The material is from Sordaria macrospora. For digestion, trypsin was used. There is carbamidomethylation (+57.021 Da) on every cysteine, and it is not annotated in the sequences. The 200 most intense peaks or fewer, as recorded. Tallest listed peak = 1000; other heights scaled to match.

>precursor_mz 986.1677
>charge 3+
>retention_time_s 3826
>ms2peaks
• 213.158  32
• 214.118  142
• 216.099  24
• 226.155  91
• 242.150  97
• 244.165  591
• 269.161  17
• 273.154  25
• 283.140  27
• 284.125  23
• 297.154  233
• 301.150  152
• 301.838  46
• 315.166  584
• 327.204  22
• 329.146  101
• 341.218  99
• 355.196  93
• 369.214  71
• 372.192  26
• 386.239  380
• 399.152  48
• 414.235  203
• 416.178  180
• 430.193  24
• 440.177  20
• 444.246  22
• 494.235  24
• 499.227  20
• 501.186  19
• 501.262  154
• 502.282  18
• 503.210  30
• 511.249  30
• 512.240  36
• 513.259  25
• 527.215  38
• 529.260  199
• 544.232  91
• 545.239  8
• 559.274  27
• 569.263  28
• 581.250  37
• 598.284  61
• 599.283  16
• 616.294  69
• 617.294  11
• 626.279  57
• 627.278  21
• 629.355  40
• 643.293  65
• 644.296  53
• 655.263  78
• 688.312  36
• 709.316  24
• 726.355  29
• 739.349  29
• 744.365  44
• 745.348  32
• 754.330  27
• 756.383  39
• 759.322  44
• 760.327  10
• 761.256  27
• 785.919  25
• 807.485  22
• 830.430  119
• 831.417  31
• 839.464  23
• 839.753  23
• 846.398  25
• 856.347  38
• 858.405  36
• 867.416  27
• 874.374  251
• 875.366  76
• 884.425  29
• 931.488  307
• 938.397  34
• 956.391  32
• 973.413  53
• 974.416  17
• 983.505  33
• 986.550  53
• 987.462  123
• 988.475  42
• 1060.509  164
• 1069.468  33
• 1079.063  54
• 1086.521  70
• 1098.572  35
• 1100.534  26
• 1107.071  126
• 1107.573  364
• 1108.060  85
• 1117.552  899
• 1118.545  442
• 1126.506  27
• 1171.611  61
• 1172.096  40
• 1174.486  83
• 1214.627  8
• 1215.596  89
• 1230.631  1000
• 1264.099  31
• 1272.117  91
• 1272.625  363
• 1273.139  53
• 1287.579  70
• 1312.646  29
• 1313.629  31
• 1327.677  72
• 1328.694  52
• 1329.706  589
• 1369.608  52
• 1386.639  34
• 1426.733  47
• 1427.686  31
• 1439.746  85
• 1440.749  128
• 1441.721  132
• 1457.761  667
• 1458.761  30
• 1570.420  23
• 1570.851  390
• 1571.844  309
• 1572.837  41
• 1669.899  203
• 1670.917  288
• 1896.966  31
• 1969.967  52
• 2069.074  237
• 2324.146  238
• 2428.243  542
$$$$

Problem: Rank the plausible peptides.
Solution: ISNVDSQGSGDNIVIQVIGETSNKGAEPK (prob. 99%)

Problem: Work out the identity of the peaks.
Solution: 244.165 (y2), 444.246 (y4), 501.262 (y5), 629.355 (y6), 830.430 (y8), 931.488 (y9), 1060.509 (y10), 1117.552 (y11), 559.274 (y11^2), 1230.631 (y12), 1329.706 (y13), 1457.761 (y14), 1570.851 (y15), 785.919 (y15^2), 1669.899 (y16), 2069.074 (y20), 1107.071 (y22^2), 2428.243 (y24), 1214.627 (y24^2), 1272.117 (y25^2), 315.166 (b3), 414.235 (b4), 529.260 (b5), 616.294 (b6), 744.365 (b7), 1174.486 (b12), 1287.579 (b13), 1386.639 (b14), 1896.966 (b19), 226.155 (y2-H2O), 355.196 (y3-H2O), 1100.534 (y11-NH3), 1439.746 (y14-H2O), 1440.749 (y14-NH3), 1098.572 (y22-NH3^2), 2324.146 (y23-NH3), 1312.646 (y26-H2O^2), 297.154 (b3-H2O), 511.249 (b5-H2O), 512.240 (b5-NH3), 598.284 (b6-H2O), 726.355 (b7-H2O), 1369.608 (b14-NH3), 386.239 (a4), 213.158 (internal-IV), 214.118 (internal-NV), 216.099 (internal-SQ), 242.150 (internal-IQ), 283.140 (internal-SNV-H2O), 301.150 (internal-SNV), 327.204 (internal-NIV), 329.146 (internal-NVD), 341.218 (internal-VIQ), 416.178 (internal-SNVD), 430.193 (internal-VDSQ), 599.283 (b6-H2O M+1), 617.294 (b6 M+1), 1458.761 (y14 M+1), 1571.844 (y15 M+1), 1572.837 (y15 M+2)

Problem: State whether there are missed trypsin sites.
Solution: 1, on the C-terminal side of K24.

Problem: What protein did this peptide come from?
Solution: Uncharacterized protein (SMACR_01977, A0A8S8ZPR4), residues 106 to 134.